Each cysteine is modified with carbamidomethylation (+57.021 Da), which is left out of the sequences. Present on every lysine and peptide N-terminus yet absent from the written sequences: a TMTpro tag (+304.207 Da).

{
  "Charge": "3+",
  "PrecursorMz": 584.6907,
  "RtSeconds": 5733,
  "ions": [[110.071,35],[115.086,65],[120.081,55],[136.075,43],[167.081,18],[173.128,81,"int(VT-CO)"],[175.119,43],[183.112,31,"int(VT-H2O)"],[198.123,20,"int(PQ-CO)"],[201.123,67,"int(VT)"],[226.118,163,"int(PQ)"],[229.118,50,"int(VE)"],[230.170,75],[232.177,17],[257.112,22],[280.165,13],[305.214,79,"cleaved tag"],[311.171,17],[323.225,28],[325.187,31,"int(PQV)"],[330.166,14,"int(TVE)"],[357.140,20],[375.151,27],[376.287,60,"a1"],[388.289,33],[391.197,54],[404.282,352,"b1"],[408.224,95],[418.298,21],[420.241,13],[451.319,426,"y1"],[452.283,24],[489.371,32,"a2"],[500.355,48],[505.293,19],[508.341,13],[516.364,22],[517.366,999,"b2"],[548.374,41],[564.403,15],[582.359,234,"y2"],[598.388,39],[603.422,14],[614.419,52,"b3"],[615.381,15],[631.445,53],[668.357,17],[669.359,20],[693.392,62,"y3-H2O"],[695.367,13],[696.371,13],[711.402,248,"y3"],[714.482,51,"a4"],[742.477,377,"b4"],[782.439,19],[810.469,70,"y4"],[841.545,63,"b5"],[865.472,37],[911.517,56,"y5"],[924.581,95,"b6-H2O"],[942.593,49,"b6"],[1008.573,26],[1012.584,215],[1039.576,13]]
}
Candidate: VIPQVTVEMK [confident]
Modified residues: only the fixed ones | Molecular formula: C67[13C]14H140N14[15N]4O21S | Theoretical neutral mass: 1751.0512 Da | Share of listed intensity explained: 73% | Bond coverage: 9 of 9 | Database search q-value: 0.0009 | Stretches of unproven order: none

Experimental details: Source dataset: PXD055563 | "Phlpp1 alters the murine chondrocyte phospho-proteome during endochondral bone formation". Source organism: Mus musculus. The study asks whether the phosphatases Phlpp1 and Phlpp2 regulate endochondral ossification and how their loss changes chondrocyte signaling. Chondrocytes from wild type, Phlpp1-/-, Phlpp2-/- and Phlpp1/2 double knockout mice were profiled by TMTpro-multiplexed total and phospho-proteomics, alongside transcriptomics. Experimental condition: material: chondrocytes; extract: total protein (unenriched); fraction: 02. The protease here was trypsin. Mass spectrometer used: Orbitrap Fusion Lumos.